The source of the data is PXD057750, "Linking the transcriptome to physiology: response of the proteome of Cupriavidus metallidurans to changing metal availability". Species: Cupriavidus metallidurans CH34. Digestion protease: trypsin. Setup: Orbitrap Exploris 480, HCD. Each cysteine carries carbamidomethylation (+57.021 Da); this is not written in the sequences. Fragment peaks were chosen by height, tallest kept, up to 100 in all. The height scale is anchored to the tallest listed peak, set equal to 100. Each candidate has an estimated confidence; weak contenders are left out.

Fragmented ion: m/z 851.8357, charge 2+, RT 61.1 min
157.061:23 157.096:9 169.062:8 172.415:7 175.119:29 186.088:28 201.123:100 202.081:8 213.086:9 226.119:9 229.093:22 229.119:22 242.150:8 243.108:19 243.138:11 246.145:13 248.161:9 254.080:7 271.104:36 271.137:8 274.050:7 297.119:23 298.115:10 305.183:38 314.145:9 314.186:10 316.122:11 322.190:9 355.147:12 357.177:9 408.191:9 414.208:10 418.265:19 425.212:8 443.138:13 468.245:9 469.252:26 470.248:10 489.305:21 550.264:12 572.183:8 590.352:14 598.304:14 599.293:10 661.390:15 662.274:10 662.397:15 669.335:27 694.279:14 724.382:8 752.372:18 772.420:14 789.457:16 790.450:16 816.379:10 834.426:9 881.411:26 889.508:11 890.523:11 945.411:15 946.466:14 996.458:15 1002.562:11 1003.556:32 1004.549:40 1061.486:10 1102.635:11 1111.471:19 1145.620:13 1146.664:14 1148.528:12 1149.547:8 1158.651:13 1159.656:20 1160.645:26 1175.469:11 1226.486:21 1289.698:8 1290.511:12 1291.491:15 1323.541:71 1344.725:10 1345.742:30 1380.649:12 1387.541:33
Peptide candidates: {"GGNSPDDDEM(ox)AEFFR": "99%"}
PTMs: oxidation on M10
Elemental formula: C70H99N19O29S
Error: -0.5 ppm
Matched intensity: 27%
Cleavages seen: 11 of 14
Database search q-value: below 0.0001
Organism: Cupriavidus metallidurans
Stretches of unproven order: G1-N3
Fragment ions: 175.119 y1, 229.093 b3, 298.115 b4-H2O, 316.122 b4, 322.190 y2, 469.252 y3, 598.304 y4, 662.274 y11-CH4SO^2, 669.335 y5, 694.279 y11^2, 752.372 y6-CH4SO, 816.379 y6, 881.411 y7-CH4SO, 945.411 y7, 1111.471 y9-CH4SO, 1175.469 y9, 1290.511 y10, 1323.541 y11-CH4SO, 1387.541 y11